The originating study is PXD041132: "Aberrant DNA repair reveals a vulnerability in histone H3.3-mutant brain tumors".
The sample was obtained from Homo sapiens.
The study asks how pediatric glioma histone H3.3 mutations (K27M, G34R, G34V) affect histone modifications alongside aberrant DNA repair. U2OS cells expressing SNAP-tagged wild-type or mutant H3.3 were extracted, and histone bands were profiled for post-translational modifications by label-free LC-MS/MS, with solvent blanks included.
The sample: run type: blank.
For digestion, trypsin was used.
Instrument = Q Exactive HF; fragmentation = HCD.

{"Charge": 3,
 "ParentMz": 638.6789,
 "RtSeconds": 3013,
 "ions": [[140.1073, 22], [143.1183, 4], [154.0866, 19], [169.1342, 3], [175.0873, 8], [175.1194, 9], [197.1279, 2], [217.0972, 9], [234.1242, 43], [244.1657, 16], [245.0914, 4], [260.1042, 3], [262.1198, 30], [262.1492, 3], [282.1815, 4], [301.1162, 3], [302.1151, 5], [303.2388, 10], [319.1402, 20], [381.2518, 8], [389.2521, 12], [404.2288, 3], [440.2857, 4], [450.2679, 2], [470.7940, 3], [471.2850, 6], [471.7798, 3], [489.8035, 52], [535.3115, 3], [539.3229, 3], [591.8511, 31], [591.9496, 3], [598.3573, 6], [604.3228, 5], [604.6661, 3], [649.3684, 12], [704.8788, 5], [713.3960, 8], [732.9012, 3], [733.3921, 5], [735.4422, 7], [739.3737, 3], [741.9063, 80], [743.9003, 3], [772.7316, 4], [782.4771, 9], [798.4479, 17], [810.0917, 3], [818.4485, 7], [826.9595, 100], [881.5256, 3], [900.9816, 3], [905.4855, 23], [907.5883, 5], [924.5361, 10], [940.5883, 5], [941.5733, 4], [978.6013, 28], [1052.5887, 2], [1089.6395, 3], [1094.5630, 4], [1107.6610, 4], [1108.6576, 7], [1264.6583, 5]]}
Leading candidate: NFGIGQDIQPK(prop)RDLTR
How sure: good
Elemental formula: C83H136N26O26; Mass error: +1.5 ppm; Bonds covered: 10 of 15; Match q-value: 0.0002; Taxon: Homo sapiens; Order not shown by the fragments: N1-F2, P10-D13, L14-T15
Matched peaks:
  175.1194 y1
  234.1242 a2
  245.0914 b2-NH3
  262.1198 b2
  282.1815 int(PK(prop))
  301.1162 int(GQD)
  302.1151 b3-NH3
  319.1402 b3
  389.2521 y3
  471.2850 y7(2+)
  535.3115 y8(2+)
  591.8511 y9(2+)
  649.3684 y10(2+)
  704.8788 y11-NH3(2+)
  713.3960 y11(2+)
  732.9012 y12-H2O(2+)
  733.3921 y12-NH3(2+)
  741.9063 y12(2+)
  798.4479 y13(2+)
  818.4485 y14-NH3(2+)
  826.9595 y14(2+)
  924.5361 y7-NH3
  1052.5887 y8-NH3